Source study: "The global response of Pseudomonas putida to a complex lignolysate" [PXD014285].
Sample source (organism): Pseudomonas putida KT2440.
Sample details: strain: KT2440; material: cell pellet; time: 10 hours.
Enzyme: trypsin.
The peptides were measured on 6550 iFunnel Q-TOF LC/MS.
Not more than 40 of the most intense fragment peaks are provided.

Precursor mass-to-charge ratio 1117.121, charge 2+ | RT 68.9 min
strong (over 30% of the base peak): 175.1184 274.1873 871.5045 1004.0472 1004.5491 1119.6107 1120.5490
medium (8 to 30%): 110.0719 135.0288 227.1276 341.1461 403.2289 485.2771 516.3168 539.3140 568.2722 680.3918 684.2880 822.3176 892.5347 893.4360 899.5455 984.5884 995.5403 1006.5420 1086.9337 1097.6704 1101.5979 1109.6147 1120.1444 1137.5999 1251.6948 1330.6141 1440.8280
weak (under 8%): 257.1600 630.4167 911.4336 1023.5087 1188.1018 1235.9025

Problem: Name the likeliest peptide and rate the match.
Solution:
#1 LLPENLNDNIIINQLLEVR [firm]

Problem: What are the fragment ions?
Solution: 175.1184 -> y1, 257.1600 -> y2-NH3, 274.1873 -> y2, 341.1461 -> internal PEN, 403.2289 -> y3, 516.3168 -> y4, 568.2722 -> internal PENLN, 680.3918 -> b6, 871.5045 -> y7, 984.5884 -> y8, 995.5403 -> y17-NH3^2, 1004.0472 -> y17^2, 1004.5491 -> y17^2 iso1, 1023.5087 -> b9, 1097.6704 -> y9